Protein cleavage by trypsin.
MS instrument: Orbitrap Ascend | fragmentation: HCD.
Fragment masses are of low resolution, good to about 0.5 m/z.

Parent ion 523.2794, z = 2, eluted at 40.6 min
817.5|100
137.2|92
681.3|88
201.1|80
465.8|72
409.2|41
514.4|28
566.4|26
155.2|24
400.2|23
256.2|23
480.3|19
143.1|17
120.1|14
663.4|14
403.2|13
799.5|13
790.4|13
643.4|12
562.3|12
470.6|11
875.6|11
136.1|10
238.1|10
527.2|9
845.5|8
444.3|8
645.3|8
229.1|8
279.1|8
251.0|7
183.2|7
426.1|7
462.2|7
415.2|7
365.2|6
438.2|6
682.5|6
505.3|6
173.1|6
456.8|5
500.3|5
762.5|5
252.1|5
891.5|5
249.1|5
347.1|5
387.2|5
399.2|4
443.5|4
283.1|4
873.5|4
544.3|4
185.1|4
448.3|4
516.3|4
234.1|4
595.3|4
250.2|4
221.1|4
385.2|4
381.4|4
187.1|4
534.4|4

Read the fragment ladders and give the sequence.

The precursor ion (m/z 523.2794, charge 2+) has a neutral mass of 1044.544 Da.

The y ladder begins at 19.018 (water plus a proton) and is read from the C-terminus:
y 155.2: +136.2 = a stretch of undetermined residues
y 256.2: +101.0 = T
y 403.2: +147.0 = F
y 566.4: +163.2 = Y
y 681.3: +114.9 = D
y 817.5: +136.2 = a stretch of undetermined residues
Last y ion to whole peptide (MH+): 228.1 = a gap that could be D + L/I, or E + V, or M + P, or N + N

Starting from a proton (1.007), the b series reads from the N-terminus:
b2 229.1: +228.1 = a gap that could be D + L/I, or E + V, or M + P, or N + N
b 365.2: +136.1 = a stretch of undetermined residues
b 480.3: +115.1 = D
b 643.4: +163.1 = Y
b 790.4: +147.0 = F
b 891.5: +101.1 = T
Subtracting water and the last b ion from MH+: 136.0 = a stretch of undetermined residues

These steps get as far as [228.1][136.1]DYFT[136.2], leaving the gaps open.

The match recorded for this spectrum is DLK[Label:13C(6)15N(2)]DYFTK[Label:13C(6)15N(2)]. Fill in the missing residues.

DL weighs 228.111, for the gap of 228.1.
K[Label:13C(6)15N(2)] weighs 136.109, for the gap of 136.1.
K[Label:13C(6)15N(2)] weighs 136.109, for the gap of 136.2.
Its calculated mass is 1044.546 Da, and the precursor gives 1044.544.

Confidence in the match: 99%
Matched peaks:
155.2 → y1
256.2 → y2
403.2 → y3
566.4 → y4
681.3 → y5
817.5 → y6
409.2 → y6^2
465.8 → y7^2
229.1 → b2
365.2 → b3
480.3 → b4
643.4 → b5
790.4 → b6
891.5 → b7
137.2 → y1-18
385.2 → y3-18
663.4 → y5-18
799.5 → y6-18
462.2 → b4-18
873.5 → b7-18
201.1 → a2
514.4 → precursor-18^2
120.1 → imm(F)
136.1 → imm(Y)
682.5 → y5+i